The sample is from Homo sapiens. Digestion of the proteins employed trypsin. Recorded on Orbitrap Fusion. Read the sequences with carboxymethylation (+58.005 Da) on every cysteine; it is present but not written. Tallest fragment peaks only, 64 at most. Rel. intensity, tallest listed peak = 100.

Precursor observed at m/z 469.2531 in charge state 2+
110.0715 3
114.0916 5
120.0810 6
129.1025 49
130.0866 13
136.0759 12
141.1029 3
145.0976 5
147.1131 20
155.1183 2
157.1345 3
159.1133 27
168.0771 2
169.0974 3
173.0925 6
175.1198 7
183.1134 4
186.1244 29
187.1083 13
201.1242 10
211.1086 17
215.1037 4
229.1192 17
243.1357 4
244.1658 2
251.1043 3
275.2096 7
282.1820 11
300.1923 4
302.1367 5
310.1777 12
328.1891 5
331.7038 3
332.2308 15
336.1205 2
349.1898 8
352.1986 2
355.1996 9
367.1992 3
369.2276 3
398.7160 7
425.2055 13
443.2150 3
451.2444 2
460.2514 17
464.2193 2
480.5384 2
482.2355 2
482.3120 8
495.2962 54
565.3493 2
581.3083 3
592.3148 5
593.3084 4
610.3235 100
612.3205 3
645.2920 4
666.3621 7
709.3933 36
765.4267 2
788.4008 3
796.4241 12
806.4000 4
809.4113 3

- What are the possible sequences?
  (+27.99)-LSVDYGKK
How sure: probable

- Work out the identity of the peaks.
  114.0916 (a_1); 129.1025 (y_1-H2O); 130.0866 (y_1-NH3); 136.0759 (imm Y); 147.1131 (y_1); 159.1133 (int(SV-CO)); 169.0974 (int(SV-H2O)); 186.1244 (int(GK)); 187.1083 (int(SV)); 201.1242 (a_2); 211.1086 (b_2-H2O); 215.1037 (int(VD)); 229.1192 (b_2); 275.2096 (y_2); 300.1923 (a_3); 302.1367 (int(SVD)); 310.1777 (b_3-H2O); 328.1891 (b_3); 332.2308 (y_3); 336.1205 (int(DYG)); 349.1898 (int(YGK)); 355.1996 (y_6^2+); 398.7160 (y_7^2+); 425.2055 (b_4-H2O); 443.2150 (b_4); 460.2514 (precursor-H2O^2+); 464.2193 (int(DYGK)); 495.2962 (y_4); 592.3148 (y_5-H2O); 610.3235 (y_5); 645.2920 (b_6-H2O); 709.3933 (y_6); 796.4241 (y_7)